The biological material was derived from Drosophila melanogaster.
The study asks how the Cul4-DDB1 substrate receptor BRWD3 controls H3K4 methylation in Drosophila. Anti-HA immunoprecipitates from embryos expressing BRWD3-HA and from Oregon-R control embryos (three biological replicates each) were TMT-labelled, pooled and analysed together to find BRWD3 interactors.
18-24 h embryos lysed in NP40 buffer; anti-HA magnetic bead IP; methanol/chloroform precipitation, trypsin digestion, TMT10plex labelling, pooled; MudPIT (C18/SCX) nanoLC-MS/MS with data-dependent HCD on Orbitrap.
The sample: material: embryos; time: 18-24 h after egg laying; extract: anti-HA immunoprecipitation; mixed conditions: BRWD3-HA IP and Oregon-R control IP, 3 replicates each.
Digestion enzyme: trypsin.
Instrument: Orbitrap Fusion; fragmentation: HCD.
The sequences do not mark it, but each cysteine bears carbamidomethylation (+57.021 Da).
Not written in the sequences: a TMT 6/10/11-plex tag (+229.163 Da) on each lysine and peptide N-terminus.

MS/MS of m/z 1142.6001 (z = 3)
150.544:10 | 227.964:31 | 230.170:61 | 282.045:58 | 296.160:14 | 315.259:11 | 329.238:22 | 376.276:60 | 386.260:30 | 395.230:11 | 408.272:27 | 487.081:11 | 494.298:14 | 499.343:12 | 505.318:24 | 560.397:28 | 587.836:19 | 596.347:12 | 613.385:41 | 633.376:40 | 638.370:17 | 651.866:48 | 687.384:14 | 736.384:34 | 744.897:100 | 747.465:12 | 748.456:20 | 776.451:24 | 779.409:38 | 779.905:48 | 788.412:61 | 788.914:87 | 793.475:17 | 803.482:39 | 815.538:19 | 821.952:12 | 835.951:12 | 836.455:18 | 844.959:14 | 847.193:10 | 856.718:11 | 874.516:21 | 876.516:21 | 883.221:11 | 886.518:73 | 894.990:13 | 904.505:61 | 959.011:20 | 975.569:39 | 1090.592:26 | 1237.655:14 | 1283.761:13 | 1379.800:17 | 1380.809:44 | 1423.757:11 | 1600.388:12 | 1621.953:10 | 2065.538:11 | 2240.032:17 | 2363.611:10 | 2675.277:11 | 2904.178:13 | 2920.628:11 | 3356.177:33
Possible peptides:
1. IKDMNNQADSLVESGQFDTAGIQEK - almost certain, 99%
Chemical formula: C138[13C]12H244N35[15N]3O50S | Error: +0.9 ppm | Share of listed intensity explained: 52% | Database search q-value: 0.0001 | Protein's organism: Drosophila melanogaster | Precursor neutral mass: 3424.778 Da
Peak labels:
whole tag 230.170
a1 315.259
y1 376.276
b3^2+ 408.272
y2 505.318
b6^2+ 587.836
y3 633.376
b7^2+ 651.866
b8^2+ 687.384
b9-NH3^2+ 736.384
b9^2+ 744.897
b10-H2O^2+ 779.409
b10-NH3^2+ 779.905
b10^2+ 788.412
b10^2+ isotope 788.914
y5 803.482
b3 815.538
b11-H2O^2+ 835.951
b11-H2O^2+ isotope 836.455
b11^2+ 844.959
y6 874.516
b13^2+ 959.011
y7 975.569
y8 1090.592
y9 1237.655